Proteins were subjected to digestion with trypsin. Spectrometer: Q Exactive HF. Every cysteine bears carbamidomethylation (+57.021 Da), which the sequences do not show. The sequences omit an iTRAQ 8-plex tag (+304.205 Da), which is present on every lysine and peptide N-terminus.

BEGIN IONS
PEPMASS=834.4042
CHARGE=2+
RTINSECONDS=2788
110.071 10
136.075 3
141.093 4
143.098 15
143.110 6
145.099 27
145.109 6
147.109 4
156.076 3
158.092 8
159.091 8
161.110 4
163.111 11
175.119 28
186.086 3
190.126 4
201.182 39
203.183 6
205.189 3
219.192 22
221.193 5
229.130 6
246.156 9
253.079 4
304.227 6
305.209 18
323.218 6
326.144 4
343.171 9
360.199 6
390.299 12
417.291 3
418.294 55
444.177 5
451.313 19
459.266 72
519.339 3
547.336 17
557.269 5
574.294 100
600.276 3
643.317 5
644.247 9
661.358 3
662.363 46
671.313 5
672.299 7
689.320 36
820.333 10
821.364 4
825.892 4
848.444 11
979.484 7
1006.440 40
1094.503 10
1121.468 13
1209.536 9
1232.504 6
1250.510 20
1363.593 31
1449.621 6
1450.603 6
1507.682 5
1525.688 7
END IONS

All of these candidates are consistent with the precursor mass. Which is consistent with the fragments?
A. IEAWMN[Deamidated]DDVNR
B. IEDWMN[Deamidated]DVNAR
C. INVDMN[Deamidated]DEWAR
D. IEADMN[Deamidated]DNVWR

Final answer: B, IEDWMN[Deamidated]DVNAR. Matching b and y ions: 5 for A, 16 for B, 4 for C and 7 for D.

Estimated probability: 99%
Fragment matches: 574.294 (y5), 459.266 (y4), 418.294 (b1), 662.363 (b3), 1006.440 (y8), 689.320 (y6), 175.119 (y1), 1250.510 (y10), 547.336 (b2), 1121.468 (y9), 390.299 (a1), 848.444 (b4), 1094.503 (b6), 343.171 (y3-NH3), 246.156 (y2), 1209.536 (b7), 159.091 (imm. W), 158.092 (y1-NH3), 979.484 (b5), 672.299 (y6-NH3), 229.130 (y2-NH3), 360.199 (y3), 1232.504 (y10-H2O), 671.313 (y6-H2O), 557.269 (y5-NH3), 825.892 (precursor-NH3++), 519.339 (a2), 186.086 (internal-NA)